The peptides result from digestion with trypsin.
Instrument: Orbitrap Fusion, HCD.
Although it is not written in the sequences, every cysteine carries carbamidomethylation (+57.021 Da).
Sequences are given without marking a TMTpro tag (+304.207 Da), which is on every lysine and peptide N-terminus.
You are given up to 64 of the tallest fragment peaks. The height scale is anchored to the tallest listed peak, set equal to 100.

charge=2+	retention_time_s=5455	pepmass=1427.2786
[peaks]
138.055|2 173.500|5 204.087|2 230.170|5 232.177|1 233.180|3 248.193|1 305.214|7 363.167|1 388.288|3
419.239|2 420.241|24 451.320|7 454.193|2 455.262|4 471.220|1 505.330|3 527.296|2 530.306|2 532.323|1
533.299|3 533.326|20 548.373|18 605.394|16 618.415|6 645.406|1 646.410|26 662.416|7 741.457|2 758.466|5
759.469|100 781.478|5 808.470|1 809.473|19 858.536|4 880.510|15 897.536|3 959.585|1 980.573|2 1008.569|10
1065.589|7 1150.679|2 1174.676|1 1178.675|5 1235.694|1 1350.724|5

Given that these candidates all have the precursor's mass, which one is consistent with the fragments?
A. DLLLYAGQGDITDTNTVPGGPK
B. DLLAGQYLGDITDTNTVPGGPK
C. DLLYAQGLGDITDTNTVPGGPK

(C)

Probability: 99%
What each peak is:
305.21 → cleaved tag
363.17 → internal YAQ
420.24 → b1
451.32 → y1
505.33 → a2
533.33 → b2
548.37 → y2
605.39 → y3
618.42 → a3
646.41 → b3
662.42 → y4
759.47 → y5
781.48 → a4
809.47 → b4
858.54 → y6
880.51 → b5
959.59 → y7
980.57 → a6
1008.57 → b6
1065.59 → b7
1150.68 → a8
1174.68 → y9
1178.68 → b8
1235.69 → b9
1350.72 → b10